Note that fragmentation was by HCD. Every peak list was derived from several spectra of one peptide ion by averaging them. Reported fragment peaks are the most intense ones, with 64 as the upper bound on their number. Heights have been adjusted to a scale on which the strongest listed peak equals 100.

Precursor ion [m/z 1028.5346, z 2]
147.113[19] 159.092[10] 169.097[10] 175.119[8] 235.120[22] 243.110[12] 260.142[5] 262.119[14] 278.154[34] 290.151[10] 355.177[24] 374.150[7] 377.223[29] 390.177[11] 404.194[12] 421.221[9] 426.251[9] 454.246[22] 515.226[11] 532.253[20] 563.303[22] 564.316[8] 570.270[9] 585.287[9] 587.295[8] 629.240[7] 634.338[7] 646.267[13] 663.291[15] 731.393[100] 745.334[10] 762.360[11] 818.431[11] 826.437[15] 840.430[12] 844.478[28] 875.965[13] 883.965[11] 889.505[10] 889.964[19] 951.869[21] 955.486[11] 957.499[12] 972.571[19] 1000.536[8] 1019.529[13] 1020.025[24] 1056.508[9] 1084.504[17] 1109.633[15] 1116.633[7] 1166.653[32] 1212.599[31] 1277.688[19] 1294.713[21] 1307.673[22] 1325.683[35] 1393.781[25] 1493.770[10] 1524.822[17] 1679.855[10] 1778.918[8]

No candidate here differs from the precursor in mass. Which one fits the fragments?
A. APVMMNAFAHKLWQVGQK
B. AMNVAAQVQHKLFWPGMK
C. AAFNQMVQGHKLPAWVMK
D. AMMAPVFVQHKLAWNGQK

Choice C (AAFNQMVQGHKLPAWVMK).

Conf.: 0.99
Fragment matches: 731.393: y6, 1325.683: b12, 278.154: y2, 1166.653: y10, 1212.599: b11, 377.223: y3, 844.478: y7, 1393.781: y12, 1020.025: precursor-NH3 2+, 355.177: int(PAW), 454.246: int(PAWV), 1307.673: b12-H2O, 563.303: y4, 1294.713: y11, 532.253: b5, 147.113: y1, 889.964: b16 2+, 972.571: y8, 1277.688: y11-NH3, 1084.504: b10, 1524.822: y13, 663.291: b6, 1109.633: y9, 262.119: int(FN), 646.267: b6-NH3, 1019.529: precursor-H2O 2+, 957.499: y16 2+, 840.430: b15 2+, 404.194: b4, 243.110: int(NQ), 883.965: y15 2+, 515.226: b5-NH3, 762.360: b7, 818.431: y14-NH3 2+, 955.486: b17 2+, 390.177: int(FNQ), 1679.855: b15, 159.092: imm(W), 169.097: int(PA), 745.334: b7-NH3, 290.151: b3, 1493.770: b14, 585.287: int(PAWVM), 1056.508: a10, 564.316: y4 isotope, 1778.918: b16, 634.338: y5, 374.150: int(NQM), 260.142: y2-H2O